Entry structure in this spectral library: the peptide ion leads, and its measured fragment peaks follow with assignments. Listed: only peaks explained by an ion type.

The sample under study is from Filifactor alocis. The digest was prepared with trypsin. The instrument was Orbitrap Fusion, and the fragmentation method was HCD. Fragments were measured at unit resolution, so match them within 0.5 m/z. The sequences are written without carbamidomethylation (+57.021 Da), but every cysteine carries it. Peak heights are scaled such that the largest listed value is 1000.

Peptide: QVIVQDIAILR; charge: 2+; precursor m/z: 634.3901
(175.23,28) = y1
(210.18,71) = b2-H2O
(228.14,203) = b2
(288.14,40) = y2
(323.33,50) = b3-H2O
(324.24,54) = b3-NH3
(341.24,61) = b3
(401.26,26) = y3
(472.32,58) = y4
(585.45,78) = y5
(586.36,25) = y5 M+1
(625.61,292) = p-H2O^2
(700.44,111) = y6
(701.43,38) = y6 M+1
(811.39,28) = y7-NH3
(828.44,218) = y7
(829.41,83) = y7 M+1
(867.40,42) = b8
(927.52,198) = y8
(928.48,101) = y8 M+1
(1040.40,1000) = y9
(1041.38,309) = y9 M+1
Probability: 0.99

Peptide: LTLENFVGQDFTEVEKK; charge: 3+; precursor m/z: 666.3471
(147.06,130) = y1
(187.11,716) = a2
(215.11,598) = b2
(275.28,122) = y2
(310.11,125) = b3-H2O
(503.27,154) = y4
(562.33,175) = y9^2
(590.92,364) = y10^2
(632.32,168) = y5
(640.57,353) = y11^2
(714.05,162) = y12^2
(718.39,108) = b6
(733.40,218) = y6
(771.02,349) = y13^2
(835.40,366) = y14^2
(880.35,155) = y7
(891.99,480) = y15^2
(995.42,422) = y8
(996.39,163) = y8 M+1
(1123.58,147) = y9
(1180.54,1000) = y10
(1181.48,445) = y10 M+1
(1279.55,308) = y11
(1280.54,221) = y11 M+1
Probability: 0.99

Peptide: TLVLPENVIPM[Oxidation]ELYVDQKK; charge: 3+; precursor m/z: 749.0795
(187.12,1000) = a2
(215.02,717) = b2
(314.05,642) = b3
(427.31,86) = b4
(518.23,110) = y4
(644.64,77) = y16^3
(780.30,128) = y6
(781.21,71) = y6 M+1
(866.46,119) = b8
(893.49,147) = y7
(910.07,892) = y15^2
(966.68,543) = y16^2
(1266.41,997) = y10
(1267.45,752) = y10 M+1
(1379.64,112) = y11
Probability: 0.99

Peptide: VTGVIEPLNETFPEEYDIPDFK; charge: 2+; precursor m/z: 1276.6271
(183.10,58) = b2-H2O
(201.06,123) = b2
(240.20,74) = b3-H2O
(258.12,195) = b3
(294.06,314) = y2
(329.15,326) = a4
(357.17,412) = b4
(442.27,151) = a5
(470.28,159) = b5
(506.21,1000) = y4
(507.18,235) = y4 M+1
(571.23,85) = a6
(599.26,214) = b6
(619.24,172) = y5
(809.36,90) = b8
(977.60,270) = y16^2
(1026.29,92) = y8
(1252.38,585) = y10
(1253.45,376) = y10 M+1
(1282.52,72) = b12-H2O
(1399.59,108) = y11
(1400.51,114) = y11 M+1
(1500.62,93) = y12
(1501.55,103) = y12 M+1
(1743.89,68) = y14
Probability: 0.99